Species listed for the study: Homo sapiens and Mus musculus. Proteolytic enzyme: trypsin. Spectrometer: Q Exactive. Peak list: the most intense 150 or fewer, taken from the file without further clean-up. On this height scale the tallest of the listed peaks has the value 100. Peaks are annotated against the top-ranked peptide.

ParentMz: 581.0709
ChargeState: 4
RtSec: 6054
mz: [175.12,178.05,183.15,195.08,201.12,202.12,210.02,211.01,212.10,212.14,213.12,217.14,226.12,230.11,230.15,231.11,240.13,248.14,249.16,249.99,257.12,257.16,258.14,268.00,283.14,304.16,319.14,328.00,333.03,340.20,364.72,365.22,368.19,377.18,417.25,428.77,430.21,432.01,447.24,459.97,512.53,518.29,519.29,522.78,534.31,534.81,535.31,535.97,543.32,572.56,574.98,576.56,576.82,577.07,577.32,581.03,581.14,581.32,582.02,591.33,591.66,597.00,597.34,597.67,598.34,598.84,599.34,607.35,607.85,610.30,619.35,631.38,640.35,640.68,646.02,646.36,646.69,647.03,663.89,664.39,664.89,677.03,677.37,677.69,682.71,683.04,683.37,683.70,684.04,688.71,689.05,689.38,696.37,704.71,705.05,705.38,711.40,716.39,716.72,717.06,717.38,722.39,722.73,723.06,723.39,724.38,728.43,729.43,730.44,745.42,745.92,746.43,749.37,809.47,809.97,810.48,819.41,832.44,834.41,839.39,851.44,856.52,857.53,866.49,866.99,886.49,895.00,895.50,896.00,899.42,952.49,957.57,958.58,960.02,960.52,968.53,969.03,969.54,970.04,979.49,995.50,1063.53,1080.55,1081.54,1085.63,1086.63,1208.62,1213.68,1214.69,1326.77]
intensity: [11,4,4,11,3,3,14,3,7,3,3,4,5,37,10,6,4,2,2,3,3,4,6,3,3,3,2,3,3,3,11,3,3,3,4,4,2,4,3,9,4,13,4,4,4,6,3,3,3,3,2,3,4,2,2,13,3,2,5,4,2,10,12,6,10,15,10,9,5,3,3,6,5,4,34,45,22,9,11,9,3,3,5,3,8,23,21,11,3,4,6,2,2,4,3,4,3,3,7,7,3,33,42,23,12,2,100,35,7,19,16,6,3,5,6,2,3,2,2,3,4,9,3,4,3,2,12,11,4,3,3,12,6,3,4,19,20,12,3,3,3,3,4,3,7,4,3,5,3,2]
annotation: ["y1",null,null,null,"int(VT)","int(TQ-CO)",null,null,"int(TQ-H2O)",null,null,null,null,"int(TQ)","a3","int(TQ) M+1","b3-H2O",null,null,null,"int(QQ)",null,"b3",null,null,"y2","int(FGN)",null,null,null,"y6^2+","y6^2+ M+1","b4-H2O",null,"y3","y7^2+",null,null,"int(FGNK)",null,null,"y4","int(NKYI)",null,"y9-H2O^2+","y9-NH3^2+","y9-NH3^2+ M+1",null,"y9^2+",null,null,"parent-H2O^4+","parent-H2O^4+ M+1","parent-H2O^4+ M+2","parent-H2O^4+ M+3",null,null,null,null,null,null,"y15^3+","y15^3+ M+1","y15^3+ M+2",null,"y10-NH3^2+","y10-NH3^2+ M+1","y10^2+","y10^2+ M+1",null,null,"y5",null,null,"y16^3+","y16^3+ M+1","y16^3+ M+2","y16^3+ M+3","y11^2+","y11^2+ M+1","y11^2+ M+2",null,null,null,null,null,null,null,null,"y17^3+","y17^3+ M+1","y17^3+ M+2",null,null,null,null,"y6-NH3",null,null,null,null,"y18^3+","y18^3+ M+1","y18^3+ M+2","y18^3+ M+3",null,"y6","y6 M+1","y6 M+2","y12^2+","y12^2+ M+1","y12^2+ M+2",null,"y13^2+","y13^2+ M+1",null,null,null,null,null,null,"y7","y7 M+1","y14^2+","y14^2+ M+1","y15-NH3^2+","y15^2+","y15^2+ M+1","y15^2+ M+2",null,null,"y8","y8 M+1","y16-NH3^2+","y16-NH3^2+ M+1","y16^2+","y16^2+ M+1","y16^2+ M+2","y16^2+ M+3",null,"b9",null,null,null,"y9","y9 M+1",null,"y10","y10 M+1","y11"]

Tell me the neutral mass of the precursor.
2320.254 Da = 4 × (m/z − 1.00728).

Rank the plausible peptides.
1) GVTQFGNKYIQQTKPLTLER - 99%